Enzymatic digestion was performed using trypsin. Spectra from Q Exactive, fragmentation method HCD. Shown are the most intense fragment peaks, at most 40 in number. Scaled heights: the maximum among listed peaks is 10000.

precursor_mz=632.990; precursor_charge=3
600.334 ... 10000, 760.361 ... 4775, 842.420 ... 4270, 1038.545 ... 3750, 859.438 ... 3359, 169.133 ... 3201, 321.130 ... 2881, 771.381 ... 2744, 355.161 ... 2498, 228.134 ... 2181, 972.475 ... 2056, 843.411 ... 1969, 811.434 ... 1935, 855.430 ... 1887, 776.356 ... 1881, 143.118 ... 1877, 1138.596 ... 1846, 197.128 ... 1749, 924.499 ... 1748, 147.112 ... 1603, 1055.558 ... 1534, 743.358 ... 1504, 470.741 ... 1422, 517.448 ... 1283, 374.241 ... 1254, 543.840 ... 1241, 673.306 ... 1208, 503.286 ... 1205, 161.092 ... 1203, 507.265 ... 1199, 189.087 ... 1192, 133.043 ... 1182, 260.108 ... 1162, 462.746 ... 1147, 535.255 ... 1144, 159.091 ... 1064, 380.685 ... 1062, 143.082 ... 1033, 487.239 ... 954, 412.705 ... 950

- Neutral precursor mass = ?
  1895.948 Da, where the mass equals 3 times (m/z − 1.00728).

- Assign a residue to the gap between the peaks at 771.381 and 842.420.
  A difference of 71.039 is observed; it matches alanine (A), residue mass 71.037.

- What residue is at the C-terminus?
  Lysine, K.

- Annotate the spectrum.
  147.112 -> y1+, 374.241 -> y3+, 503.286 -> y4+, 600.334 -> y5+, 760.361 -> y6+, 380.685 -> y6++, 859.438 -> y7+, 1055.558 -> y9+, 189.087 -> b2+, 535.255 -> b5+, 771.381 -> b7+, 842.420 -> b8+, 1038.545 -> b10+, 470.741 -> y8-H2O++, 412.705 -> b8-H2O++, 161.092 -> a2+, 169.133 -> int PV-CO, 197.128 -> int PV, 228.134 -> int QV, 260.108 -> int VC[+57.0215], 355.161 -> int PEQ, 133.043 -> immonium C(cam)

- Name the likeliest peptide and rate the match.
  - STFQAHVAPVVC[+57.0215]PEQVK: 99%

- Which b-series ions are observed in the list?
  b2, b5, b7, b8 and b10.

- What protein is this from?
  Protein IMPACT (Impact, O55091), residues 183 to 199.